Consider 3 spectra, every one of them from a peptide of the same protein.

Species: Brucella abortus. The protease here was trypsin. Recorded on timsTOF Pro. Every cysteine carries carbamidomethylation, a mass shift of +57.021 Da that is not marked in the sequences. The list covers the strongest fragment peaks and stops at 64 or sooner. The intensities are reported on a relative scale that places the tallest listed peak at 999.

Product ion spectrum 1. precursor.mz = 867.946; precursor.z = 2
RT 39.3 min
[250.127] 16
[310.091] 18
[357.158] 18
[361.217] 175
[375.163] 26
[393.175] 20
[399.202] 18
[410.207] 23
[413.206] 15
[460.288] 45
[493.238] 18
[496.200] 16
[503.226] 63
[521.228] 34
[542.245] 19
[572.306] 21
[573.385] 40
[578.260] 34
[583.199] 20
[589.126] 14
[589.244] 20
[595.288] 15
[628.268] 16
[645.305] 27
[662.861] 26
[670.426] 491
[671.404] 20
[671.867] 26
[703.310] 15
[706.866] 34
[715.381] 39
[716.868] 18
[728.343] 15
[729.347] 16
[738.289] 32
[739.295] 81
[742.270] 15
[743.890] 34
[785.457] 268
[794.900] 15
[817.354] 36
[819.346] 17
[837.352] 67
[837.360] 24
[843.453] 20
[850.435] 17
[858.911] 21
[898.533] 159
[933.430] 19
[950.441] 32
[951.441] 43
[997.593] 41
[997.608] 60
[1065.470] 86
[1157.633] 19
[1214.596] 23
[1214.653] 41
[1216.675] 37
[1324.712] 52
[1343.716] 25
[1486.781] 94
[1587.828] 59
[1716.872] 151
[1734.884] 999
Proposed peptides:
1) FTGSQGCVLDPIVSVR (near certain, 99%)
Interpreted peaks:
- 361.217: y3
- 375.163: b4-H2O
- 393.175: b4
- 460.288: y4
- 493.238: a5
- 503.226: b5-H2O
- 521.228: b5
- 578.260: b6
- 662.861: y12-H2O++
- 670.426: y6
- 671.867: y12++
- 706.866: y13-NH3++
- 715.381: y13++
- 738.289: b7
- 743.890: y14++
- 785.457: y7
- 819.346: b8-H2O
- 837.352: b8
- 898.533: y8
- 933.430: b9-NH3
- 950.441: b9
- 997.608: y9
- 1065.470: b10
- 1157.633: y10
- 1214.653: y11
- 1324.712: y12-H2O
- 1486.781: y14
- 1587.828: y15
- 1734.884: precursor

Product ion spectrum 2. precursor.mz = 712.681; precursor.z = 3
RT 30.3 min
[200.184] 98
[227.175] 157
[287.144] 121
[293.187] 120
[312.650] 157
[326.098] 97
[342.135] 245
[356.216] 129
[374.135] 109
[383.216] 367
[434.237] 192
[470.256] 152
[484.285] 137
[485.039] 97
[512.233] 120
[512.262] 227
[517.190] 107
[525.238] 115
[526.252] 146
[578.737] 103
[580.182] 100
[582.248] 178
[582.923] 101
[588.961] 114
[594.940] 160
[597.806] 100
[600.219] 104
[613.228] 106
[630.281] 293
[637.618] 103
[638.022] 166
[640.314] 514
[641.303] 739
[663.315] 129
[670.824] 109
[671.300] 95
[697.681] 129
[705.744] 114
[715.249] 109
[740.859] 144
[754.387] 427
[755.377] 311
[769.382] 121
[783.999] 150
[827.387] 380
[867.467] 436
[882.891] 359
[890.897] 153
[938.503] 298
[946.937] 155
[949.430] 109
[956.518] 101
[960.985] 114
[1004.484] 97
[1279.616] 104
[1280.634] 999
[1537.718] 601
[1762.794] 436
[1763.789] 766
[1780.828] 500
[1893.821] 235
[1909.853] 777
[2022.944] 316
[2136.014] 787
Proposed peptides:
1) ILEQDGSNPEDAIIEEHAR (near certain, 99%)
Interpreted peaks:
- 227.175: b2
- 356.216: b3
- 383.216: y3
- 434.237: y7++
- 484.285: b4
- 512.262: y4
- 526.252: int. PEDAI
- 640.314: y11++
- 641.303: y5
- 740.859: y13++
- 754.387: y6
- 867.467: y7
- 890.897: y16++
- 938.503: y8
- 1279.616: y11
- 1537.718: y14
- 1762.794: y16-H2O
- 1763.789: y16-NH3
- 1780.828: y16
- 1909.853: y17
- 2022.944: y18
- 2136.014: precursor

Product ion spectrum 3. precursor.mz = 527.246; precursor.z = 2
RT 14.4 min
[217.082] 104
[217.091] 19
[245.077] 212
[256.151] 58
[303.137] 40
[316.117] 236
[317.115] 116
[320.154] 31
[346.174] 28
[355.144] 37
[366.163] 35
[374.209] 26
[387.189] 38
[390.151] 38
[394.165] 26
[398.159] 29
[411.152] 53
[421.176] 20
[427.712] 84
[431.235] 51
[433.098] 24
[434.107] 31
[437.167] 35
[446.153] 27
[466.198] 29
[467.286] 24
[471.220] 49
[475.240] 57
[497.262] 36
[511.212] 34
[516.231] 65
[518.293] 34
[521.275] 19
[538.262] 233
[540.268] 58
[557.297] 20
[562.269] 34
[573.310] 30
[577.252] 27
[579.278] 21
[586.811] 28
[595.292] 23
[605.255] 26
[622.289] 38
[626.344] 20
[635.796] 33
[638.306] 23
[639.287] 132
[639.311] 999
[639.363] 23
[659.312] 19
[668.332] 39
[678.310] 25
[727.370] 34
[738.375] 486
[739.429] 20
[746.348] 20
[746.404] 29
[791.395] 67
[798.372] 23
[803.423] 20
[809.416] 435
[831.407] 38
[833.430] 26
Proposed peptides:
1) DEAVTYEAR (near certain, 99%)
Interpreted peaks:
- 217.082: a2
- 245.077: b2
- 316.117: b3
- 516.231: b5
- 538.262: y4
- 622.289: y5-NH3
- 639.311: y5
- 738.375: y6
- 809.416: y7

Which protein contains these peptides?
Cyclic beta 1-2 glucan synthetase (BruAb1_0108, Q57FR0).